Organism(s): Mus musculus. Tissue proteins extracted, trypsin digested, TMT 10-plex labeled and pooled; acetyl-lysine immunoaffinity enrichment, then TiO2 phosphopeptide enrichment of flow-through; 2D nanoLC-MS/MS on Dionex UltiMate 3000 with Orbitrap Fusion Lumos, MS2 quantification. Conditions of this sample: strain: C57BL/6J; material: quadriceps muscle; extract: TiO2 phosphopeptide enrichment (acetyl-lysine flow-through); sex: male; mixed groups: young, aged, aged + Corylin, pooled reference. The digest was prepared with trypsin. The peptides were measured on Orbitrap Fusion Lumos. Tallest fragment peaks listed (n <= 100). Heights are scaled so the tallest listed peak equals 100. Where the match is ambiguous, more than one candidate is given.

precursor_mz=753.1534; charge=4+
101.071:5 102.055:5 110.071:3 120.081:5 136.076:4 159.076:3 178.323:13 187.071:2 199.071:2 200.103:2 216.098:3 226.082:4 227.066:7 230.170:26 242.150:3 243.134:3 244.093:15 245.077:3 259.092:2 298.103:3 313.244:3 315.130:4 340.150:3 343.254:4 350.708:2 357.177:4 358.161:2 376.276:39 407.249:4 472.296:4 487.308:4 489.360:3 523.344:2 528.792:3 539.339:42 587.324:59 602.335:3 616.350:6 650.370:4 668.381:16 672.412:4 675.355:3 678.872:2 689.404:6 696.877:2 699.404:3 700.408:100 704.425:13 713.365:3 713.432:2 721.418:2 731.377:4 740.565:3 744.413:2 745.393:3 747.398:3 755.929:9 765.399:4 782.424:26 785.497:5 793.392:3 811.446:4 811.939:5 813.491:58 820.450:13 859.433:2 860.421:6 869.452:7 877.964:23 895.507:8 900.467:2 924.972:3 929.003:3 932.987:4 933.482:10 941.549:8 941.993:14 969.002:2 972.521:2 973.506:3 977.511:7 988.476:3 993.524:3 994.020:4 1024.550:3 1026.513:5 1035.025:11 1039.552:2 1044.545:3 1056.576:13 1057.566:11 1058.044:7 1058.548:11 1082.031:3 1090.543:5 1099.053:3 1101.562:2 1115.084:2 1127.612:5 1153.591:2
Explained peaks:
  376.28 y1
  539.34 y2
  668.38 y3
  782.42 y4
  895.51 y5
  1024.55 y6
  1153.59 y7
  755.93 y8^2
  820.45 y9^2
  877.96 y10^2
  941.99 y11^2
  977.51 y12^2
  1035.03 y13^2
  1099.05 y14^2
  343.25 b1
  472.30 b2
  587.32 b3
  700.41 b4
  813.49 b5
  941.55 b6
  1056.58 b7
  1127.61 b8
  929.00 b12^2
  993.52 b13^2
  1058.04 b14^2
  650.37 y3-18
  765.40 y4-17
  811.45 y9-18^2
  811.94 y9-17^2
  869.45 y10-17^2
  932.99 y11-18^2
  933.48 y11-17^2
  969.00 y12-17^2
  1026.51 y13-17^2
  1090.54 y14-17^2
  1039.55 b7-17
  672.41 a4
  785.50 a5
  159.08 DA-28 internal
  187.07 DA internal
  200.10 AQ internal
  216.10 QD-28 internal
  227.07 ED-18 internal
  242.15 LQ internal
  243.13 Q[Deamidated]L internal
  244.09 QD internal
  245.08 ED internal
  259.09 EQ[Deamidated] internal
  315.13 QDA internal
  340.15 EDL-18 internal
  357.18 LQD internal
  358.16 EDL internal
  487.31 EK[TMT6plex] internal
  602.34 DEK[TMT6plex] internal
  616.35 EK[TMT6plex]E internal
  731.38 DEK[TMT6plex]E internal
  745.39 EK[TMT6plex]EQ[Deamidated] internal
  101.07 Q immonium
  102.06 E immonium
  136.08 Y immonium
  230.17 tag ion
  994.02 b13^2 isotope
  1058.55 b14^2 isotope
Candidate: [TMT6plex]-LEDLLQDAQDEK[TMT6plex]EQ[Deamidated]LNEYK[TMT6plex]
ID confidence: 0.99
Alternative assignments: none close
Chemical formula: C123[13C]12H216N27[15N]3O46 | Theoretical neutral mass: 3008.5799 Da | Intensity explained: 83% | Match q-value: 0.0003 | Protein match: Plectin (Plec, Q9QXS1) | Precursor neutral mass: 3008.584 Da | Order not shown by the fragments: none